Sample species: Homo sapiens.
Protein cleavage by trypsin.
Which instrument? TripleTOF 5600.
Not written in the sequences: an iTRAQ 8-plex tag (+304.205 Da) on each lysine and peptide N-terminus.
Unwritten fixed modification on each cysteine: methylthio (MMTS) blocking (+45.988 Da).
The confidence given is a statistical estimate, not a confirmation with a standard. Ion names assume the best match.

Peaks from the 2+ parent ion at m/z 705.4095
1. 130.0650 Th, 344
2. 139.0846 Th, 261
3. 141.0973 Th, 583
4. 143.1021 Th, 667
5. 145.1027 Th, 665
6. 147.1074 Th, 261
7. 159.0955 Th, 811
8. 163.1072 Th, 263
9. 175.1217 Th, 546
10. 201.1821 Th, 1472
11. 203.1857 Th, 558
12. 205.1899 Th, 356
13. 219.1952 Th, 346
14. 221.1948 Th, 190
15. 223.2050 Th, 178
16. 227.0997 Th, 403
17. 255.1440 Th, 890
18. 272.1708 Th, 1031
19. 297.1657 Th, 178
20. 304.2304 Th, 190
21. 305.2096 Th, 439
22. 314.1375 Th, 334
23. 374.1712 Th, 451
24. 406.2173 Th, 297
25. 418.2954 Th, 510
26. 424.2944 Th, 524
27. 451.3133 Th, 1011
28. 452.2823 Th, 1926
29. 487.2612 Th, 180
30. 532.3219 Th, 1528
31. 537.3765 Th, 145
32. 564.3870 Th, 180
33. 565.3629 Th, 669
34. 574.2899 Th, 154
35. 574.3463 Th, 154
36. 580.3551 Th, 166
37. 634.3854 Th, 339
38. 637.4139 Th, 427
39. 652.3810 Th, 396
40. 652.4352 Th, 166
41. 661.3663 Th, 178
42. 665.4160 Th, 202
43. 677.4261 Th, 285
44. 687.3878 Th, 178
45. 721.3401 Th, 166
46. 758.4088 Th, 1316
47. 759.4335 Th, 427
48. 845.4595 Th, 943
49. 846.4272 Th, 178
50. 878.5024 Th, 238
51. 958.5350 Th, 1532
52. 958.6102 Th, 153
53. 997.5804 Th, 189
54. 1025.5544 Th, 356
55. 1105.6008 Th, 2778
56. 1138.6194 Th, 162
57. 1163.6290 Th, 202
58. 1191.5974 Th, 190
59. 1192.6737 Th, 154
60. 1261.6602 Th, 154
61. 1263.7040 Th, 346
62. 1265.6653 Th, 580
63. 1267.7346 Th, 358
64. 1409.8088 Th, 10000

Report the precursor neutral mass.
Computed: 1408.804 Da. Method: (m/z − 1.00728) × 2.

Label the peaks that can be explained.
y1 at 175.1217, y2-NH3 at 255.1440, y2 at 272.1708, intact tag at 305.2096, internal PEF at 374.1712, a1 at 424.2944, b1 at 452.2823, y4 at 532.3219, a2 at 537.3765, b2 at 565.3629, b3-H2O at 634.3854, y5 at 661.3663, y6 at 758.4088, y7 at 845.4595, b5 at 878.5024, y8 at 958.5350, b6 at 1025.5544, parent at 1409.8088

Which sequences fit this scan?
- FLSPEFIPR (prob. 99%)

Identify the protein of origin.
Large ribosomal subunit protein bL19m (MRPL19, P49406), residues 75 to 83.